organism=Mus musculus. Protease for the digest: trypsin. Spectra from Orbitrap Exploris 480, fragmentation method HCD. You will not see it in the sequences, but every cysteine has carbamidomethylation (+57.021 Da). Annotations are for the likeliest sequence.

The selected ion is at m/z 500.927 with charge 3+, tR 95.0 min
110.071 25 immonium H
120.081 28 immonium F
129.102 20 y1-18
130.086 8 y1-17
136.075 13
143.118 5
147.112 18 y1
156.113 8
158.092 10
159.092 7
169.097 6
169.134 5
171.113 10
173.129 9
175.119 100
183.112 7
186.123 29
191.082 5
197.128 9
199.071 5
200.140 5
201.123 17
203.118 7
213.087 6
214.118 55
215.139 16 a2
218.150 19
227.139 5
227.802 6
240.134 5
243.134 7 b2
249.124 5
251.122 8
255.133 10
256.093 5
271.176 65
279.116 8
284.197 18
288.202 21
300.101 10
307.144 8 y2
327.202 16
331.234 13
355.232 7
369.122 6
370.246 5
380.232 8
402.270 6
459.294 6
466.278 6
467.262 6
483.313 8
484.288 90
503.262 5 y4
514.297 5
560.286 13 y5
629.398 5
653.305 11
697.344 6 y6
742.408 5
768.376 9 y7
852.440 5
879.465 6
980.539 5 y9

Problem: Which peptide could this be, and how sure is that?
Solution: LEFMLVAHGPVCK
Conf.: 0.99

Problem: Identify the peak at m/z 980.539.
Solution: m/z: 980.539 | Ion: y9 | Description: the last 9 residues (LVAHGPVCK), charge 1+

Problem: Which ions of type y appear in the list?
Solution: y1, y2, y4, y5, y6, y7 and y9.

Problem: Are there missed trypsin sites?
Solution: No.